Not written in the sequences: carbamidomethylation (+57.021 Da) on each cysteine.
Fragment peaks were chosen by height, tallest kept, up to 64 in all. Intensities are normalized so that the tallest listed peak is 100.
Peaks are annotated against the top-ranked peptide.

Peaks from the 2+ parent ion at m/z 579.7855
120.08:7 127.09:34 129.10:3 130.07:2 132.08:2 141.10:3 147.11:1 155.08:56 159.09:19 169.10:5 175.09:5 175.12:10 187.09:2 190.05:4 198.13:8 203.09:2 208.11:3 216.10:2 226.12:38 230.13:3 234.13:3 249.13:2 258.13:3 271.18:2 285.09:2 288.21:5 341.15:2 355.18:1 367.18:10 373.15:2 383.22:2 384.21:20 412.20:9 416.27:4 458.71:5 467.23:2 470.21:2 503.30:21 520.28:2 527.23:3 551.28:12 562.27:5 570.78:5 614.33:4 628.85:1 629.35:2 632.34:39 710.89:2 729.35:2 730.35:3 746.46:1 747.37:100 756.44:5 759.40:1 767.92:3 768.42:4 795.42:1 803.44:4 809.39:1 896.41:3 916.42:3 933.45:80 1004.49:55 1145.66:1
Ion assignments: 175.12 is y1 +R; 288.21 is y2 +L; 416.27 is y3 +Q; 503.30 is y4 +S; 632.34 is y5 +E; 747.37 is y6 +D; 933.45 is y7 +W; 467.23 is y7(2+); 1004.49 is y8 +A; 551.28 is y9(2+) +P; 155.08 is b2 +GP; 226.12 is b3 +A; 412.20 is b4 +W; 527.23 is b5 +D; 271.18 is y2-NH3; 614.33 is y5-H2O; 729.35 is y6-H2O; 916.42 is y7-NH3; 458.71 is y7-NH3(2+); 208.11 is b3-H2O; 127.09 is a2; 198.13 is a3; 384.21 is a4; 570.78 is p-H2O(2+); 141.10 is int(PA-CO); 169.10 is int(PA); 216.10 is int(SQ); 230.13 is int(AW-CO); 258.13 is int(AW); 355.18 is int(PAW); 373.15 is int(AWD); 470.21 is int(PAWD); 159.09 is imm. W
Proposed peptide: GPAWDESQLR
Confidence in the match: very high
Modifications: none | Formula: C50H75N15O17 | Calculated mass: 1157.5465 Da | Error: +8.5 ppm | Matched intensity: 86% | Residues the ladder does not order: none

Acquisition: Species of origin: Homo sapiens. Fragmentation was carried out by HCD.